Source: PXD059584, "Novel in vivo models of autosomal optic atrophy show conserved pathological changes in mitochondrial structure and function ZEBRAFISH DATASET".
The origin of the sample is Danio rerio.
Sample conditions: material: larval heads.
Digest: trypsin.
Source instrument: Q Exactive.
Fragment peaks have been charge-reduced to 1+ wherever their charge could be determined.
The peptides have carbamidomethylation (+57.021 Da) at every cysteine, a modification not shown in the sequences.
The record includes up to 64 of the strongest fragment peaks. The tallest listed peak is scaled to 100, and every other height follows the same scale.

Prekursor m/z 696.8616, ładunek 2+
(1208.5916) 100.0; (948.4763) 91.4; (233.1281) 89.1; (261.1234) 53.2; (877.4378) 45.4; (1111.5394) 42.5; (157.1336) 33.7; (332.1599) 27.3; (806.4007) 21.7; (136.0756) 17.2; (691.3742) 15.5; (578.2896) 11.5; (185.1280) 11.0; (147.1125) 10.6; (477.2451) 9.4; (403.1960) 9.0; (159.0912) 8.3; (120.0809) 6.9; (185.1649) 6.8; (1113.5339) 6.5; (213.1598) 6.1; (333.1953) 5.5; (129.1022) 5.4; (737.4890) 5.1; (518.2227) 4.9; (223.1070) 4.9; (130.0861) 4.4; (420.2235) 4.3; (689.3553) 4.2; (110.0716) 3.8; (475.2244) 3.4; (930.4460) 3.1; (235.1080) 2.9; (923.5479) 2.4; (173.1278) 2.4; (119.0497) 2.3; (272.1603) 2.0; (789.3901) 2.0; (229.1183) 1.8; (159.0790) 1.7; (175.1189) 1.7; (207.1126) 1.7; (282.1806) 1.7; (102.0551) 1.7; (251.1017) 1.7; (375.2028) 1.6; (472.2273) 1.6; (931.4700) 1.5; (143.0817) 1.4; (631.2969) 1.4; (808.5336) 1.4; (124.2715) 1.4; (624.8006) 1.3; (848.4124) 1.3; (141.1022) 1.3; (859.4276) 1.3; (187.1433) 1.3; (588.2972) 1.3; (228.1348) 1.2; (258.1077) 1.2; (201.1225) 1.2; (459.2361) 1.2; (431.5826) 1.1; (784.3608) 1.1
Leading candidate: ALPYAADLTGSWK
Confidence in the match: confident
Mass error: +0.1 ppm
Intensity explained: 88%
Bond coverage: 11 of 12
Protein's organism: Danio rerio
Precursor neutral mass: 1391.709 Da
Labelled peaks:
(1208.5916) 100.0 <y11>; (948.4763) 91.4 <y9>; (233.1281) 89.1 <int(PY-CO)>; (261.1234) 53.2 <int(PY)>; (877.4378) 45.4 <y8>; (1111.5394) 42.5 <y10>; (157.1336) 33.7 <a2>; (332.1599) 27.3 <int(PYA)>; (806.4007) 21.7 <y7>; (136.0756) 17.2 <Y immonium>; (691.3742) 15.5 <y6>; (578.2896) 11.5 <y5>; (185.1280) 11.0 <b2>; (147.1125) 10.6 <y1>; (477.2451) 9.4 <y4>; (403.1960) 9.0 <y3-NH3>; (159.0912) 8.3 <W immonium>; (120.0809) 6.9 <unassigned>; (185.1649) 6.8 <unassigned>; (1113.5339) 6.5 <unassigned>; (213.1598) 6.1 <unassigned>; (333.1953) 5.5 <y2>; (129.1022) 5.4 <y1-H2O>; (737.4890) 5.1 <unassigned>; (518.2227) 4.9 <int(PYAAD)>; (223.1070) 4.9 <unassigned>; (130.0861) 4.4 <y1-NH3>; (420.2235) 4.3 <y3>; (689.3553) 4.2 <unassigned>; (110.0716) 3.8 <unassigned>; (475.2244) 3.4 <unassigned>; (930.4460) 3.1 <unassigned>; (235.1080) 2.9 <int(YA)>; (923.5479) 2.4 <unassigned>; (173.1278) 2.4 <unassigned>; (119.0497) 2.3 <unassigned>; (272.1603) 2.0 <int(LTG)>; (789.3901) 2.0 <unassigned>; (229.1183) 1.8 <int(DL)>; (159.0790) 1.7 <unassigned>; (175.1189) 1.7 <unassigned>; (207.1126) 1.7 <int(YA-CO)>; (282.1806) 1.7 <b3>; (102.0551) 1.7 <unassigned>; (251.1017) 1.7 <unassigned>; (375.2028) 1.6 <unassigned>; (472.2273) 1.6 <unassigned>; (931.4700) 1.5 <unassigned>; (143.0817) 1.4 <int(AA)>; (631.2969) 1.4 <unassigned>; (808.5336) 1.4 <unassigned>; (124.2715) 1.4 <unassigned>; (624.8006) 1.3 <unassigned>; (848.4124) 1.3 <unassigned>; (141.1022) 1.3 <unassigned>; (859.4276) 1.3 <y8-H2O>; (187.1433) 1.3 <unassigned>; (588.2972) 1.3 <unassigned>; (228.1348) 1.2 <unassigned>; (258.1077) 1.2 <int(AAD)>; (201.1225) 1.2 <int(DL-CO)>; (459.2361) 1.2 <y4-H2O>; (431.5826) 1.1 <unassigned>; (784.3608) 1.1 <unassigned>